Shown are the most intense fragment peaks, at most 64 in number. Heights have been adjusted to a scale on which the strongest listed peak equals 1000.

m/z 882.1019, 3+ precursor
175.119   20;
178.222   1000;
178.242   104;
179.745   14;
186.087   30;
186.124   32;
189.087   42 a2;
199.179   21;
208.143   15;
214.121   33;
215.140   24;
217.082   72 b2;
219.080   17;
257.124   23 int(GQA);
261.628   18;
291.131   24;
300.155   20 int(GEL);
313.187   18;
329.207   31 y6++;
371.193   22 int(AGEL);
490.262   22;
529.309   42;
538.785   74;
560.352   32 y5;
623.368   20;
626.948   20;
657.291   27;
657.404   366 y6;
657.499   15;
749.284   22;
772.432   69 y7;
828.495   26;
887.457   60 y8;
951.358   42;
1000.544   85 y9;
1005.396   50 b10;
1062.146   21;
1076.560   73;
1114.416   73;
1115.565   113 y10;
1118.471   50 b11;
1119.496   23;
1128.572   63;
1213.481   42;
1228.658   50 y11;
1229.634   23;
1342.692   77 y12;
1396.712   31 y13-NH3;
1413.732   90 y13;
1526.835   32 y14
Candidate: SEGQAM[Oxidation]QAGELIANLDLDDPSAVRK
Confidence: near certain
Molecular formula: C109H182N32O42S
Mass error: +1.1 ppm
Matched intensity: 40%
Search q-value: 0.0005
Order not shown by the fragments: S1-E2, G3-E10, S21-K25

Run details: The origin of the sample is Arabidopsis thaliana. Sample conditions: strain: Col-0; method: IP-MS, 140 min gradient, Orbitrap. Proteolytic enzyme: trypsin. Peptides were fragmented with HCD.